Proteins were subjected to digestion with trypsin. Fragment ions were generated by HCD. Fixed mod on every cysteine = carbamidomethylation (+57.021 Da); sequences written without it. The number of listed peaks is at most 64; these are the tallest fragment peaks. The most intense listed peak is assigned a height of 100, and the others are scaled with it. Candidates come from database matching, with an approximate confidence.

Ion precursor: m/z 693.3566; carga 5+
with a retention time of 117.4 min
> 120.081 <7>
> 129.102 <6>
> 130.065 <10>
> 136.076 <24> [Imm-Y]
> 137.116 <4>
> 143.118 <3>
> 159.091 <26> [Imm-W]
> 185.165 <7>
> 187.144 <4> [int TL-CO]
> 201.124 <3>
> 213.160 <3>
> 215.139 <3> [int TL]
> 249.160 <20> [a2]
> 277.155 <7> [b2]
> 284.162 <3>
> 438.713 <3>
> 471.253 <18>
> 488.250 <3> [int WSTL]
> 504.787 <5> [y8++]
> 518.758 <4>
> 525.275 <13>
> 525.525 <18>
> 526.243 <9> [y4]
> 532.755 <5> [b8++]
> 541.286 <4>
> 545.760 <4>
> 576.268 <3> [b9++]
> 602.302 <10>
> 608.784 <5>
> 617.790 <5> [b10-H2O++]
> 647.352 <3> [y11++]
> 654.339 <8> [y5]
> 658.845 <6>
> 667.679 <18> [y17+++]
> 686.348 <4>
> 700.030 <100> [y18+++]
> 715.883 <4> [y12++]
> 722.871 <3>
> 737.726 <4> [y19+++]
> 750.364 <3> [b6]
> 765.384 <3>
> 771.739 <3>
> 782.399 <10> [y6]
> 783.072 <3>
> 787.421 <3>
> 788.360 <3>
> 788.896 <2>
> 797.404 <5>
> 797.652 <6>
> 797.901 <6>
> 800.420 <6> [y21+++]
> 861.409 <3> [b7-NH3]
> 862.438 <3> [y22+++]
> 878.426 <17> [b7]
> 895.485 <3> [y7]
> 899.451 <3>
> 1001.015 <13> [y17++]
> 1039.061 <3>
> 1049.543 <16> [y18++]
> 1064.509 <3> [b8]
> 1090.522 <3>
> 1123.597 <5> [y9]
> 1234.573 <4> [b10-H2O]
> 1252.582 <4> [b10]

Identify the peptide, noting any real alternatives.
YLDKTEQWSTLPPETKDHAVDLIQKGYMR [very strong]

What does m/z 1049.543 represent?
m/z 1049.543 is y18++: the last 18 residues (PPETKDHAVDLIQKGYMR), charge 2+.

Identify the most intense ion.
m/z 700.030 is y18+++: the last 18 residues (PPETKDHAVDLIQKGYMR), charge 3+.